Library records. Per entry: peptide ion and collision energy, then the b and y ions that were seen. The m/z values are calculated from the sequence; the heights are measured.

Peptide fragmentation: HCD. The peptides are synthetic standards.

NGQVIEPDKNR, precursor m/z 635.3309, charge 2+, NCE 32
172.072 9 b2
175.119 6 y1
289.162 4 y2
300.130 72 b3
315.172 2 y5^2+
399.199 34 b4
417.257 20 y3
436.235 3 y7^2+
485.769 9 y8^2+
512.283 4 b5
532.284 3 y4
549.799 6 y9^2+
578.309 12 y10^2+
629.337 79 y5
641.325 3 b6
758.379 58 y6
871.463 100 y7
970.532 53 y8
1098.590 3 y9

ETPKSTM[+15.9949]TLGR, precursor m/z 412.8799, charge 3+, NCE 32
173.116 5 y3^2+
175.119 36 y1
231.098 12 b2
232.140 94 y2
345.224 100 y3
446.272 96 y4
455.245 33 y8^2+
456.245 9 b4
503.771 43 y9^2+
593.308 11 y5
694.355 12 y6
781.387 62 y7
909.482 12 y8

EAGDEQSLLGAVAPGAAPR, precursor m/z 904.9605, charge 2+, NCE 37
175.119 6 y1
201.087 3 b2
258.108 7 b3
272.172 16 y2
343.209 7 y3
373.135 11 b4
414.246 2 y4
471.267 4 y5
502.178 3 b5
568.320 55 y6
630.237 2 b6
639.357 40 y7
717.269 2 b7
738.426 24 y8
809.463 19 y9
866.484 100 y10
979.568 64 y11
1092.652 21 y12
1179.684 30 y13
1307.743 9 y14
1436.786 3 y15

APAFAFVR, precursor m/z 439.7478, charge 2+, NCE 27
169.097 45 b2
175.119 6 y1
240.134 13 b3
274.187 2 y2
320.184 2 y5^2+
387.203 5 b4
404.229 100 y7^2+
421.256 12 y3
492.293 35 y4
639.361 61 y5
710.398 84 y6
807.451 10 y7

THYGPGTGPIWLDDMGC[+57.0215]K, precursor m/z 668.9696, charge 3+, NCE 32
147.113 13 y1
239.114 21 b2
307.143 18 y2
363.133 3 y6^2+
364.165 30 y3
386.175 3 b8^2+
402.177 14 b3
434.701 11 b9^2+
459.199 10 b4
491.243 3 b10^2+
495.205 32 y4
512.715 4 y8^2+
556.251 2 b5
584.283 5 b11^2+
610.232 28 y5
613.273 7 b6
617.783 6 y10^2+
640.825 2 b12^2+
714.321 14 b7
725.259 100 y6
771.342 67 b8
838.343 85 y7
868.395 2 b9
981.479 64 b10
1024.423 85 y8
1137.507 15 y9
1167.558 10 b11
1234.559 3 y10
1291.581 3 y11

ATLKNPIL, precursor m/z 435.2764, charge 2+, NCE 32
132.102 12 y1
173.092 10 b2
342.239 4 y3
414.271 23 b4
528.314 100 b5
625.367 12 b6

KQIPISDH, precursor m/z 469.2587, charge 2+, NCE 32
156.077 40 y1
257.161 11 b2
271.104 16 y2
358.136 36 y3
370.245 26 b3
471.220 10 y4
568.273 100 y5
681.357 36 y6
782.441 5 b7
809.415 4 y7

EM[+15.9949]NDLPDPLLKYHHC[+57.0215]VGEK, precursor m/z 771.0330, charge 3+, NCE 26
147.113 3 y1
277.085 7 b2
333.177 3 y3
506.155 4 b4
592.276 2 y5
619.239 4 b5
729.335 6 y6
740.890 43 y12^2+
798.404 6 y13^2+
846.930 100 y14^2+
866.394 3 y7
903.472 19 y15^2+
960.985 9 y16^2+
1018.007 23 y17^2+
1029.457 4 y8
1157.552 2 y9

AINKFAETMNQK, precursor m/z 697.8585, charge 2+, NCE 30
147.113 14 y1
185.128 32 b2
275.171 11 y2
299.171 24 b3
389.214 22 y3
427.266 13 b4
520.255 11 y4
548.776 19 y9^2+
574.335 29 b5
605.798 38 y10^2+
621.302 27 y5
645.372 10 b6
662.340 6 y11^2+
750.345 24 y6
774.414 9 b7
821.382 72 y7
875.462 5 b8
968.451 100 y8
1006.503 5 b9
1096.546 18 y9
1120.546 5 b10
1210.589 20 y10
1248.604 3 b11

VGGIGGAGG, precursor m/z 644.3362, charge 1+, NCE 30
214.119 16 b3
318.141 76 y5
327.203 25 b4
384.224 30 b5
431.225 16 y6
441.246 36 b6
488.246 38 y7
512.283 80 b7
545.268 15 y8
569.304 100 b8

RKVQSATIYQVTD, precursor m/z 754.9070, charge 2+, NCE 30
235.092 48 y2
285.203 3 b2
334.161 13 y3
384.272 8 b3
386.227 10 b7^2+
442.769 24 b8^2+
462.219 8 y4
512.330 10 b4
524.301 17 b9^2+
588.330 100 b10^2+
599.362 5 b5
625.283 6 y5
637.864 42 b11^2+
670.399 14 b6
688.388 13 b12^2+
771.447 17 b7
884.531 60 b8
1047.595 41 b9
1175.653 41 b10
1274.722 24 b11